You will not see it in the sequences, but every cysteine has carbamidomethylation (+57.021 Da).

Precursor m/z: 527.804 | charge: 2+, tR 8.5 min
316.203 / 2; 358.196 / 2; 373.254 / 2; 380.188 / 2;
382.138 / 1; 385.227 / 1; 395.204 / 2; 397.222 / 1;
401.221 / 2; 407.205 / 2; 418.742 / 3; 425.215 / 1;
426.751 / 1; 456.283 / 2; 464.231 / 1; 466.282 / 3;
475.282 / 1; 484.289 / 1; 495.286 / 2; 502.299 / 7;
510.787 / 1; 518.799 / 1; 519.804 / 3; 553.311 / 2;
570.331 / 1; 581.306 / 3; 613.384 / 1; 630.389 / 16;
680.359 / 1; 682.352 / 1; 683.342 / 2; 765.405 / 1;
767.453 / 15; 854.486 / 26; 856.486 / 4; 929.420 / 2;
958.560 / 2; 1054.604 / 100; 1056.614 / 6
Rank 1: SLSHKEVVR - 99%
Chemical formula: C45H79N15O14; Theoretical neutral mass: 1053.5931 Da; Matched intensity: 80%; Bond coverage: 6 of 8; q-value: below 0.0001; Protein's organism: Flavobacterium johnsoniae; Neutral mass: 1053.593 Da; Residues whose order the peaks leave open: V7-R9
Peaks accounted for: y3 = 373.254; int(HKE) = 395.204; a4 = 397.222; b4-H2O = 407.205; y7-H2O 2+ = 418.742; b4 = 425.215; int(KEVV) = 456.283; y8-H2O 2+ = 475.282; y8 2+ = 484.289; y4 = 502.299; prec-H2O 2+ = 518.799; b5 = 553.311; y5 = 630.389; b6 = 682.352; y6 = 767.453; y7 = 854.486; prec = 1054.604

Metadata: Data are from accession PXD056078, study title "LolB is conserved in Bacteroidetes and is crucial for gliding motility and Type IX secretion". The analysed material came from Flavobacterium johnsoniae. Enzyme: trypsin. Mass spectrometer: timsTOF Pro.